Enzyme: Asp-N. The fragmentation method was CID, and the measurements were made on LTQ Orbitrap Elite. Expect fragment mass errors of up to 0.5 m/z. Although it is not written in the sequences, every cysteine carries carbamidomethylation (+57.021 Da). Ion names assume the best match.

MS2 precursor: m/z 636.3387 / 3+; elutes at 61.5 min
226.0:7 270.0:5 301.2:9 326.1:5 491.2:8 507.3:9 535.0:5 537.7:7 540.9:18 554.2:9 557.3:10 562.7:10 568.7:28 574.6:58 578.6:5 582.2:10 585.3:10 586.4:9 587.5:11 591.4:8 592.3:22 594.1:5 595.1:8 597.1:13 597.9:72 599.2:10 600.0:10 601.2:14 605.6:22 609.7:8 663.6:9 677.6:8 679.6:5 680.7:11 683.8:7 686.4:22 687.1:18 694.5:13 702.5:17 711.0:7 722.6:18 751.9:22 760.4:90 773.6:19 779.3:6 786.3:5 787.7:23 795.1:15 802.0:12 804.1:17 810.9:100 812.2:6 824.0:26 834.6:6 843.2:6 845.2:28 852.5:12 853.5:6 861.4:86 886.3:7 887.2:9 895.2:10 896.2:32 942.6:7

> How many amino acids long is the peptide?
It contains 17 residues.

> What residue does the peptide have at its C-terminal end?
The residue is glycine (G).

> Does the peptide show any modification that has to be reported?
No, none to report.

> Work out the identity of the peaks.
b3-H2O 270.0
y3 301.2
y9^2 491.2
y15^3 574.6
y6 582.2
b10^2 585.3
b11^2 663.6
y12^2 686.4
y13^2 760.4
b14-H2O^2 795.1
b14^2 804.1
y14^2 810.9
y8 or b15^2 852.5
y15^2 861.4
y16^2 896.2

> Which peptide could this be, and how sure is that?
DATTFEYVKNRPLAPKG - very high, 99%

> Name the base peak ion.
You are looking at y14^2 at m/z 810.9, which corresponds to the last 14 residues (TFEYVKNRPLAPKG), charge 2+.

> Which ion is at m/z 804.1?
Peak at m/z 804.1, assigned b14^2: the first 14 residues (DATTFEYVKNRPLA), charge 2+.